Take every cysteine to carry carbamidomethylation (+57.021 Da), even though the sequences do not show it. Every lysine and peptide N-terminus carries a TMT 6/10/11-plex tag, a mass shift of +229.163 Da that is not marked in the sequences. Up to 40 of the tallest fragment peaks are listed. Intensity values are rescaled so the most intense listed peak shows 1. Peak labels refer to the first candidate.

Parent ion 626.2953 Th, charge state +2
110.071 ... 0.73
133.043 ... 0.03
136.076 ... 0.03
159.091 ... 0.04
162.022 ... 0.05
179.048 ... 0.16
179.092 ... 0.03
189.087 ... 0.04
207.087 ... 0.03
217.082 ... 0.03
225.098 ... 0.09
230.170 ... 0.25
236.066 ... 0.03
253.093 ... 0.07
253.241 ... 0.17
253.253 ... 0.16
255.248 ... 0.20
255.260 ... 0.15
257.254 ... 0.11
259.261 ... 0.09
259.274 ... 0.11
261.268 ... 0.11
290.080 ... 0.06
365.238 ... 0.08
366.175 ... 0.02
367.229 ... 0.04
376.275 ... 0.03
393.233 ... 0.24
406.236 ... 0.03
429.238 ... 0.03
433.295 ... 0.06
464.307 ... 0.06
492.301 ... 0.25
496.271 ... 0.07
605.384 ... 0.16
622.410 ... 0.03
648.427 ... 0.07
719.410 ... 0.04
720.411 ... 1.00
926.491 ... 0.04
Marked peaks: 179.048 -> y1 +C | 393.233 -> b1 +Y | 492.301 -> b2 +V | 605.384 -> b3 +L | 720.411 -> b4 +D | 429.238 -> b5++ +H | 290.080 -> y2-H2O | 926.491 -> b6-H2O | 365.238 -> a1 | 464.307 -> a2 | 189.087 -> internal SE-CO | 207.087 -> internal HS-H2O | 217.082 -> internal SE | 225.098 -> internal HS | 253.093 -> internal DH | 366.175 -> internal LDH | 110.071 -> immonium H | 133.043 -> immonium C(cam) | 136.076 -> immonium Y | 230.170 -> intact tag
Proposed sequence: YVLDHSEC (confidence 98%)
PTMs: only the fixed ones
Calculated monoisotopic mass: 1250.5804 Da
Matched intensity: 68%
Protein match: Uncharacterized protein (MGAL_10B041942, A0A8B6ED70)
Species: Mytilus galloprovincialis
Observed mass: 1250.576 Da

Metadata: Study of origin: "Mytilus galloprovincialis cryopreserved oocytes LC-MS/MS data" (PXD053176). The sample under study is from Mytilus galloprovincialis. The sample: material: oocytes; multiplexed conditions: seawater control, DMSO 1.5 M, ethylene glycol 1.5 M, each cryoprotectant with flash freezing or monitored slow freezing; fraction: 1. Digestion enzyme: trypsin. The spectra were recorded on LTQ Orbitrap Elite.